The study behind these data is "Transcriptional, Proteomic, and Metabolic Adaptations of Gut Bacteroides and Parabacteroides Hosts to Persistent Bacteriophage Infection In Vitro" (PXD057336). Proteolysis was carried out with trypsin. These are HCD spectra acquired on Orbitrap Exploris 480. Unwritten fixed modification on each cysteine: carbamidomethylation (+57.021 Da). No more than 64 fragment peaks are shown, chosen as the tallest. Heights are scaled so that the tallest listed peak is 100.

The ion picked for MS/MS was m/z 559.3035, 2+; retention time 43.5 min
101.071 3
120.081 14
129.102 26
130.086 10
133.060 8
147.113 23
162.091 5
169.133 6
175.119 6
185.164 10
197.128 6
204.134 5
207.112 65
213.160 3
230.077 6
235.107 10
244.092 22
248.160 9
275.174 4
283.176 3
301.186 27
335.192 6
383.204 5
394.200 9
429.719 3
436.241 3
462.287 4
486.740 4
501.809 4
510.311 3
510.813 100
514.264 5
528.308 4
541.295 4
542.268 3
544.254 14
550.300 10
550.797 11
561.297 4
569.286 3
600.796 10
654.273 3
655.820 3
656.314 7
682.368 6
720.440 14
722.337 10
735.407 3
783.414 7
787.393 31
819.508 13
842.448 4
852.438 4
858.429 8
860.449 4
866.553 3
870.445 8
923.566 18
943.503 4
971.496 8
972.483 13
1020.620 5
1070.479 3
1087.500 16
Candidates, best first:
* RPEWLTSTK [99%]
Precursor mass error: -0.3 ppm
Matched intensity: 22%
Cleavages seen: 6 of 8
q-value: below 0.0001
Observed mass: 1116.592 Da
Annotation: y1-H2O at 129.102, y1-NH3 at 130.086, y1 at 147.113, y2 at 248.160, y3 at 335.192, b3 at 383.204, y4 at 436.241, precursor-H2O++ at 550.300, precursor-NH3++ at 550.797, b4 at 569.286, b5 at 682.368, y6 at 735.407, b6 at 783.414, a7 at 842.448, b7-H2O at 852.438, b7 at 870.445, a8 at 943.503, b8 at 971.496